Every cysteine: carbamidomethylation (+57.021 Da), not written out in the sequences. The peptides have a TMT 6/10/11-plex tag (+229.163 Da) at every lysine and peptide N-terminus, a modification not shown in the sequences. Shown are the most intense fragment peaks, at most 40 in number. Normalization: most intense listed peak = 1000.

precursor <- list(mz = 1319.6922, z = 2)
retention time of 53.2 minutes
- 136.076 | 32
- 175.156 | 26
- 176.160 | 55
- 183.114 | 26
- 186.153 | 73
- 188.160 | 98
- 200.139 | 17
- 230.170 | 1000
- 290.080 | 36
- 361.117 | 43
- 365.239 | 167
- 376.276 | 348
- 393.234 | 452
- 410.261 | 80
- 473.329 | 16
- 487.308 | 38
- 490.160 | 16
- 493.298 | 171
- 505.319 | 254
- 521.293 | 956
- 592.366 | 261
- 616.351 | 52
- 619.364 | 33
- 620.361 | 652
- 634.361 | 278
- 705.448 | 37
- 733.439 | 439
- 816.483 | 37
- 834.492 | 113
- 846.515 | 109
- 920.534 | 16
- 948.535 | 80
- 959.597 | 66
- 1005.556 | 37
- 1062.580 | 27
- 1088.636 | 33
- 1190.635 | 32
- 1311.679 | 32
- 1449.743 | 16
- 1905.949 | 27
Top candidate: YQVITNGGQCEAELIVEEK, firm
PTMs: only the fixed ones
Theoretical neutral mass: 2637.3726 Da
Bonds covered: 16 of 18
Assigned peaks: {"136.076": "immonium Y", "230.170": "tag ion", "290.080": "int. CE", "361.117": "int. CEA", "365.239": "a1+", "376.276": "y1+", "393.234": "b1+", "487.308": "y2-H2O+", "490.160": "int. CEAE", "493.298": "a2+", "505.319": "y2+", "521.293": "b2+", "592.366": "a3+", "616.351": "y3-H2O+", "620.361": "b3+", "634.361": "y3+", "705.448": "a4+", "733.439": "b4+", "816.483": "b5-H2O+", "834.492": "b5+", "846.515": "y5+", "948.535": "b6+", "959.597": "y6+", "1005.556": "b7+", "1062.580": "b8+", "1088.636": "y7+", "1190.635": "b9+", "1905.949": "b15+"}

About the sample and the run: Sampled organism(s): Mus musculus. Muscle cryosections lysed in SDS, filter-aided digestion with trypsin, TMT10plex labelling, IPG-IEF pH 3.7-4.9 peptide fractionation; nanoLC C18 with DMSO/formic acid gradient, Q Exactive data-dependent top-5 HCD. Conditions of this sample: strain: C57BL/6 background; material: tibialis anterior muscle; health: mixed: healthy and Duchenne muscular dystrophy models; time: 16 weeks of age; multiplexed genotypes: wild type, mdx, mdx52 (3 mice each); fraction: IEF fraction 28. Digested with trypsin. MS2 spectra: HCD, acquired on Q Exactive.